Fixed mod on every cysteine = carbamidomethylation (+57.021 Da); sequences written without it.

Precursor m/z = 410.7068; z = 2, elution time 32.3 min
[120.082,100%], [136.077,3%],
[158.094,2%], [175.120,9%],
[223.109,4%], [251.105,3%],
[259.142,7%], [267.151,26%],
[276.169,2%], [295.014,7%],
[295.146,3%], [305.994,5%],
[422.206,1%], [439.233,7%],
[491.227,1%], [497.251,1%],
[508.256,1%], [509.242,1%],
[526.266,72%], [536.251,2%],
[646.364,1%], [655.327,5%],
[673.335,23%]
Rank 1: FFSYTR - 99%
Mods: none
Molecular formula: C40H53N9O10
Calculated monoisotopic mass: 819.3915 Da
Share of listed intensity explained: 94%
Backbone bonds with an ion: 5 of 5
Observed mass: 819.399 Da
Stretches of unproven order: none
Ion assignments: imm F 120.08, imm Y 136.08, y1-NH3 158.09, y1 175.12, SY-CO internal 223.11, SY internal 251.11, y2-NH3 259.14, a2 267.15, y2 276.17, b2 295.15, y3-NH3 422.21, y3 439.23, y4-H2O 508.26, y4-NH3 509.24, y4 526.27, y5-H2O 655.33, y5 673.34

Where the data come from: The sample analysed here came from Homo sapiens. These are HCD spectra.